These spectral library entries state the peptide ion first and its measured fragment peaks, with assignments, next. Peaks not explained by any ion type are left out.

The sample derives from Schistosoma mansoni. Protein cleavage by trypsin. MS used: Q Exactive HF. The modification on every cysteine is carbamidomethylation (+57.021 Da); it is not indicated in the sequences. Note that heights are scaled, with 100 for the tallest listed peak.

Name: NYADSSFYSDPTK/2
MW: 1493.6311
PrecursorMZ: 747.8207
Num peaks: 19
120.0807 12 imm F
129.1022 18 y(1)-H2O
136.0755 59 imm Y
147.1125 20 y(1)
248.1600 7 y(2)
250.1182 100 a(2)
261.0859 11 b(2)-NH3
278.1130 27 b(2)
327.2018 7 y(3)-H2O
332.1232 7 b(3)-NH3
345.2122 87 y(3)
349.1503 18 b(3)
547.2703 20 y(5)
710.3354 18 y(6)
857.4030 10 y(7)
944.4305 15 y(8)
1031.4628 32 y(9)
1146.4926 67 y(10)
1217.5288 71 y(11)
Assignment confidence: 99%

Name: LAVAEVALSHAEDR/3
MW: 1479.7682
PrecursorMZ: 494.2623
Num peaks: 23
110.0714 8 imm H
143.1174 24 internal AV-CO
157.1330 49 a(2)
171.1123 28 internal AV
173.0916 9 internal AE-CO
175.1184 33 y(1)
183.1121 6 internal LS-H2O
185.1279 49 b(2)
201.0863 26 internal AE
201.1229 13 internal LS
242.1490 9 internal AVA
284.1962 7 b(3)
290.1447 13 y(2)
300.1543 37 internal VAE
371.1910 19 internal AVAE
419.1879 6 y(3)
490.2232 23 y(4)
627.2836 32 y(5)
714.3154 87 y(6)
827.3983 64 y(7)
898.4355 100 y(8)
997.5046 35 y(9)
1197.5852 11 y(11)
Assignment confidence: 99%